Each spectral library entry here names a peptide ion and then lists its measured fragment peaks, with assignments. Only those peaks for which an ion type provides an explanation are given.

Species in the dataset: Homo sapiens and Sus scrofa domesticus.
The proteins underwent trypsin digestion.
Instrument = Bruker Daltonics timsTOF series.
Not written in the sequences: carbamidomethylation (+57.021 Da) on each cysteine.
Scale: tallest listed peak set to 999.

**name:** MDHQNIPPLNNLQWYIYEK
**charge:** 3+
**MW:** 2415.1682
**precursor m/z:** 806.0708
Mz 418.688 Int 131 b7²⁺
Mz 422.240 Int 82 int NIPP
Mz 439.220 Int 223 y3
Mz 467.215 Int 93 b8²⁺
Mz 536.282 Int 132 int PPLNN
Mz 552.300 Int 79 y4
Mz 580.781 Int 143 b10²⁺
Mz 626.239 Int 194 b5
Mz 629.281 Int 43 b11-NH3²⁺
Mz 637.802 Int 215 b11²⁺
Mz 649.365 Int 56 int PPLNNL
Mz 685.844 Int 69 y10²⁺
Mz 694.345 Int 171 b12²⁺
Mz 694.851 Int 206 b12²⁺ M+1
Mz 711.327 Int 111 a6
Mz 715.367 Int 152 y5
Mz 721.315 Int 67 b6-H2O
Mz 722.294 Int 44 b6-NH3
Mz 739.323 Int 999 b6
Mz 758.373 Int 87 b13²⁺
Mz 790.909 Int 48 y12²⁺
Mz 791.408 Int 60 y12²⁺ M+1
Mz 800.394 Int 75 parent-NH3³⁺
Mz 800.727 Int 157 parent-NH3³⁺ M+1
Mz 830.915 Int 84 y13-NH3²⁺
Mz 836.377 Int 89 b7
Mz 839.438 Int 390 y13²⁺
Mz 839.942 Int 459 y13²⁺ M+1
Mz 851.414 Int 106 b14²⁺
Mz 901.448 Int 240 y6
Mz 1029.504 Int 183 y7
Mz 1046.514 Int 51 b9
//
ID confidence: 0.99